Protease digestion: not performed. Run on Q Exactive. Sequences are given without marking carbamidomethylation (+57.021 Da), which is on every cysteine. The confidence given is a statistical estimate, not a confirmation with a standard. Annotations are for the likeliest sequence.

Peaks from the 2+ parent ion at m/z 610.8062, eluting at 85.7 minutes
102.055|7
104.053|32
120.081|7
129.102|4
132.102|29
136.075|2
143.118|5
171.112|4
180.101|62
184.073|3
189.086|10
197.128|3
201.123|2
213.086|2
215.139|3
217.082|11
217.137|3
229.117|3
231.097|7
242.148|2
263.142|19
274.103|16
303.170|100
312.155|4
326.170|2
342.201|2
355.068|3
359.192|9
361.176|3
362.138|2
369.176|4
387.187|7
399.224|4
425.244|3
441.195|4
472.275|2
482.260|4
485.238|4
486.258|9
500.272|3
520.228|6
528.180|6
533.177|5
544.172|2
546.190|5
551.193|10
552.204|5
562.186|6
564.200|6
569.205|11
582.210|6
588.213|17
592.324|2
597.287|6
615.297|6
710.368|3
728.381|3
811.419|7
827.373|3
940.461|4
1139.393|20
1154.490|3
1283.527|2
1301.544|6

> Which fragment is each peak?
m/z 132.10: y1 +I
m/z 263.14: y2 +M
m/z 217.08: b2 +SE
m/z 274.10: b3 +G
m/z 387.19: b4 +I
m/z 500.27: b5 +L
m/z 615.30: b6 +D
m/z 728.38: b7 +L
m/z 369.18: b4-18
m/z 482.26: b5-18
m/z 597.29: b6-18
m/z 710.37: b7-18
m/z 811.42: b8-18
m/z 940.46: b9-18
m/z 189.09: a2
m/z 359.19: a4
m/z 472.28: a5
m/z 342.20: int(ILD)
m/z 362.14: int(TEM)
m/z 399.22: int(GILD)
m/z 102.06: imm. E
m/z 104.05: imm. M

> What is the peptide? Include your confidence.
SEGILDLTEMI
Probability correct: 0.99

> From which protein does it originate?
Glutathione S-transferase A1 (Gsta1, P13745), residues 96 to 106 (not unique: other genes encoding it, 2).

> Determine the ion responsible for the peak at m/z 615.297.
m/z 615.297 is due to b6, that is, the first 6 residues (SEGILD), charge 1+.

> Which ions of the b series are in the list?
b2, b3, b4, b5, b6 and b7.

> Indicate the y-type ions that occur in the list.
y1 and y2.